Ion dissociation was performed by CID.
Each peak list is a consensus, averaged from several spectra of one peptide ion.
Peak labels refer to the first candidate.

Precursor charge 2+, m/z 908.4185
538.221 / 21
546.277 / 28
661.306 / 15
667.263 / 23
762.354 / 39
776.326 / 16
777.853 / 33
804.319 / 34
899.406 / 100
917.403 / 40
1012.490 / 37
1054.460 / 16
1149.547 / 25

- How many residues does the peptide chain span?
  14 residues.

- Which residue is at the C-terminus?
  R (arginine).

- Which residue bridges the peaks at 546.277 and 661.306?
  Peak-to-peak difference 115.029; matches aspartate (D), residue mass 115.027.

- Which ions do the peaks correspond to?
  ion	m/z
y4	546.277
y5 +D	661.306
y6 +T	762.354
y7 +H	899.406
y8 +L	1012.490
y9 +H	1149.547
y12^2 +FEE	777.853
b4	538.221
b5 +E	667.263
b6 +H	804.319
b7 +L	917.403
b8 +H	1054.460
a6	776.326

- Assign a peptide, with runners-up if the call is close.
  NFFEEHLHTDEEIR [firm, 99%]

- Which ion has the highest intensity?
  Peak at m/z 899.406, assigned y7: the last 7 residues (HTDEEIR), charge 1+.

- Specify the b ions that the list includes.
  b4, b5, b6, b7 and b8.

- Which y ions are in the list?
  y4, y5, y6, y7, y8, y9 and y12.

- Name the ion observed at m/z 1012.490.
  The annotation at m/z 1012.490 is y8, which stands for the last 8 residues (LHTDEEIR), charge 1+.